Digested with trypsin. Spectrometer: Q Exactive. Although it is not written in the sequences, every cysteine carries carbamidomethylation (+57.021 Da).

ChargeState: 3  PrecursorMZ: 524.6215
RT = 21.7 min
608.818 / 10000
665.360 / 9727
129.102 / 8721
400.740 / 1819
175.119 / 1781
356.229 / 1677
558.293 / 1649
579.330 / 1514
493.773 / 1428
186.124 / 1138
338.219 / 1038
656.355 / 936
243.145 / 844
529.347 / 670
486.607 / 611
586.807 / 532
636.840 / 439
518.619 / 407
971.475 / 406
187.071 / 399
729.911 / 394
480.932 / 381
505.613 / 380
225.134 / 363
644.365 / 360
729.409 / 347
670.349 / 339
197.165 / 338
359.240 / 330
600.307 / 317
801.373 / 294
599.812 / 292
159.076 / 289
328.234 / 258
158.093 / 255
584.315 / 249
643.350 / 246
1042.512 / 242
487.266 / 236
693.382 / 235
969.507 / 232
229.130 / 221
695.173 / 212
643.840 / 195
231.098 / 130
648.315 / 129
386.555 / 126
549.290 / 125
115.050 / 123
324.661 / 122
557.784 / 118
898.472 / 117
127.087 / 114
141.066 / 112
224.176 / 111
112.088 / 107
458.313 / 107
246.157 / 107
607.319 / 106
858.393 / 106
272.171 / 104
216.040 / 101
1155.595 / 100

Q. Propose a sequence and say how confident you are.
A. GGKLTEADRDAVLAR - secure

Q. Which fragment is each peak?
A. Imm-R-NH3 (112.088) | b2 (115.050) | y1-NH3 (158.093) | int AD-CO (159.076) | y1 (175.119) | int GK (186.124) | int AD (187.071) | b3-H2O (225.134) | y2-NH3 (229.130) | int TE (231.098) | b3 (243.145) | y2 (246.157) | a4 (328.234) | b4-H2O (338.219) | b4 (356.229) | y3 (359.240) | y7²⁺ (400.740) | y4 (458.313) | y13³⁺ (486.607) | y9²⁺ (493.773) | y14³⁺ (505.613) | precursor-H2O³⁺ (518.619) | y5 (529.347) | y10-H2O²⁺ (549.290) | b11²⁺ (557.784) | y10²⁺ (558.293) | y11-H2O²⁺ (599.812) | y11-NH3²⁺ (600.307) | y11²⁺ (608.818) | y12-H2O²⁺ (656.355) | y12²⁺ (665.360) | y13²⁺ (729.409) | y13²⁺ iso1 (729.911) | y8-NH3 (898.472) | y9-NH3 (969.507)